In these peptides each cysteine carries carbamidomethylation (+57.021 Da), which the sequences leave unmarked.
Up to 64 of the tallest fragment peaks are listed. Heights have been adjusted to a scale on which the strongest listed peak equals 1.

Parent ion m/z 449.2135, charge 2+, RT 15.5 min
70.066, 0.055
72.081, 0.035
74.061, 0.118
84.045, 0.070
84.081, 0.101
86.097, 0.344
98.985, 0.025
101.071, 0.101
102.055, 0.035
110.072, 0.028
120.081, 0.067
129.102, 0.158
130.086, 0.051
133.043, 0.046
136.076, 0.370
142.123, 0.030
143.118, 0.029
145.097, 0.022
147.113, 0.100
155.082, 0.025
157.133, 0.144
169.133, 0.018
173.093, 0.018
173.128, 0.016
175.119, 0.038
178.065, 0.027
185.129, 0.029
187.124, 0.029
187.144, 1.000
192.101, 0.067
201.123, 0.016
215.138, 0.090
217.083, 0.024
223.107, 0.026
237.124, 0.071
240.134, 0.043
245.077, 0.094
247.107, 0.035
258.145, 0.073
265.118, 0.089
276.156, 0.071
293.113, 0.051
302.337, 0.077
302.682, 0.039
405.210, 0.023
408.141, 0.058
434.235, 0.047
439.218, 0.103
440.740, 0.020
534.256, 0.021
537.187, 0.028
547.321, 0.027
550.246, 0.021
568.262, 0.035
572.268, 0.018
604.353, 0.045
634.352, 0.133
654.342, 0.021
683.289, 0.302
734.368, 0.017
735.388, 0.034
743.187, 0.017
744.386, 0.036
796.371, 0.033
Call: TIDEYEK (confidence 0.99)
Mods: none; Mass error: -0.3 ppm; Share of listed intensity explained: 68%; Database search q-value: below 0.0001; Source protein: Elongation factor 1-alpha (QR46_4633, A0A132NMZ1); Residues: 38-44; Observed mass: 896.412 Da; Order taken from the database: none
Explained peaks: [(187.144, "a2"), (136.076, "immonium Y"), (86.097, "immonium L/I"), (683.289, "y5"), (129.102, "y1-H2O"), (74.061, "a1"), (439.218, "y3"), (84.081, "immonium K-NH3"), (147.113, "y1"), (245.077, "internal DE"), (215.138, "b2"), (265.118, "internal EY-CO"), (258.145, "y2-H2O"), (276.156, "y2"), (84.045, "immonium E-H2O"), (408.141, "internal DEY"), (293.113, "internal EY"), (130.086, "y1-NH3"), (568.262, "y4"), (102.055, "immonium E"), (796.371, "y6"), (537.187, "internal DEYE"), (217.083, "internal DE-CO"), (550.246, "y4-H2O")]

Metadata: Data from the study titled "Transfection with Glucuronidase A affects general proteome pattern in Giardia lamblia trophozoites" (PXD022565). The biological material was derived from Giardia duodenalis assemblage B. The sample: strain: WBC6; material: trophozoites; genotype: wild type (untransfected); medium: modified TYI-S-33. Protein digestion was performed with trypsin. MS2 spectra: HCD, acquired on Q Exactive HF.